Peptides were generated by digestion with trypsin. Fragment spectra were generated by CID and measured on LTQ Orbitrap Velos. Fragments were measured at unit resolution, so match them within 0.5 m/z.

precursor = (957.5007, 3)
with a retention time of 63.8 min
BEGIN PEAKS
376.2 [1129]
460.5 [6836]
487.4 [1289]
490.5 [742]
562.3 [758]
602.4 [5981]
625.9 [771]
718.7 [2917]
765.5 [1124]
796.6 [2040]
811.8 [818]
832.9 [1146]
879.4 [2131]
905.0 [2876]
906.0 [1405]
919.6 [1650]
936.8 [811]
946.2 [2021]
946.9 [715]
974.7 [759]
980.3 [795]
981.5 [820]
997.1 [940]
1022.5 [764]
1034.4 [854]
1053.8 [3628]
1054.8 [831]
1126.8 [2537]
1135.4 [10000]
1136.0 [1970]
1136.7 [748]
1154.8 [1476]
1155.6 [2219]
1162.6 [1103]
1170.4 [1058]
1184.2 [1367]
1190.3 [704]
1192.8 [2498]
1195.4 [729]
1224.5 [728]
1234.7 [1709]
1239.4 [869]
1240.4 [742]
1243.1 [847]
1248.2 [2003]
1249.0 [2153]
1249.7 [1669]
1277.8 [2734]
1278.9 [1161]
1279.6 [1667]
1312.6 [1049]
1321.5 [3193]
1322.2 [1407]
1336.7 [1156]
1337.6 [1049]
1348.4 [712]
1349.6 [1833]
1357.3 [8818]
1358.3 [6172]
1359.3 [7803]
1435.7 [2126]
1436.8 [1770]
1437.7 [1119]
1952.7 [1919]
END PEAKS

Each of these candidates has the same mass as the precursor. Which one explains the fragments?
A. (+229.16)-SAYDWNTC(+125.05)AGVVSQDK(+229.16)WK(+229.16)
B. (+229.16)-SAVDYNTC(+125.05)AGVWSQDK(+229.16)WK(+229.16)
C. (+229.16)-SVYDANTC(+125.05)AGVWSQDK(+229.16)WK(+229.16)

Choice B, (+229.16)-SAVDYNTC(+125.05)AGVWSQDK(+229.16)WK(+229.16). Counting the matched b and y ions gives 11 for A, 24 for B and 20 for C.

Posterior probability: 99%
Peak annotations: y1 at 376.2 | y2 at 562.3 | y3 at 919.6 | y3++ at 460.5 | y4 at 1034.4 | y5 at 1162.6 | y9++ at 796.6 | y11++ at 946.2 | y13++ at 1053.8 | y14++ at 1135.4 | y15++ at 1192.8 | y17++ at 1277.8 | b3 at 487.4 | b4 at 602.4 | b5 at 765.5 | b6 at 879.4 | b7 at 980.3 | b9 at 1279.6 | b10 at 1336.7 | b12++ at 811.8 | b17++ at 1248.2 | b11++ or y7++ at 718.7 | b17-H2O++ or b17-NH3++ at 1239.4 | b11 or y7 at 1435.7 | b10 13C at 1337.6